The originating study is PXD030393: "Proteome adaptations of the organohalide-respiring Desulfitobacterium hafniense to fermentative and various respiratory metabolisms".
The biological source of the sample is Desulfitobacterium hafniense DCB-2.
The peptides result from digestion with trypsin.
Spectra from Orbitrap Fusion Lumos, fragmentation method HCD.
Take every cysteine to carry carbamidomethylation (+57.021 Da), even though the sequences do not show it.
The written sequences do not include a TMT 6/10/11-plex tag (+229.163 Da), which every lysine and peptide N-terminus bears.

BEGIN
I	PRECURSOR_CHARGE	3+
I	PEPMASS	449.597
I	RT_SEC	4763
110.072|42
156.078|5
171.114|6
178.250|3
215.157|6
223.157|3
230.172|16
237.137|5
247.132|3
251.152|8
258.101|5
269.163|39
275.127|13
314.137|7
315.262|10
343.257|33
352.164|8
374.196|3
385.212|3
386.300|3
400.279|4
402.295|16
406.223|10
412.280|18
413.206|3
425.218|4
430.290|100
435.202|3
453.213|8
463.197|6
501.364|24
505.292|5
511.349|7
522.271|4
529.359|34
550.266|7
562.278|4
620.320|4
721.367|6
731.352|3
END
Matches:
1. LSVPTDVHHL, probability 0.99
Modified residues: only the fixed ones
Formula: C58[13C]4H100N15[15N]O17
Theoretical neutral mass: 1345.7557 Da
Matched intensity: 88%
Backbone bonds with an ion: 8 of 9
Precursor neutral mass: 1345.769 Da
Specificity: one end was not made by the enzyme
Order not fixed by the main ion series: H9-L10
What each peak is:
110.07 Imm-H
230.17 whole tag
237.14 int(VH)
247.13 int(HH-CO)
251.15 y2-H2O
269.16 y2
275.13 int(HH)
314.14 int(PTD)
315.26 a1
343.26 b1
352.16 int(DVH)
374.20 int(VHH)
385.21 int(SVPT)
402.30 a2
406.22 y3
412.28 b2-H2O
413.21 int(VPTD)
430.29 b2
453.21 int(TDVH)
501.36 a3
505.29 y4
511.35 b3-H2O
529.36 b3
550.27 int(PTDVH)
620.32 y5
721.37 y6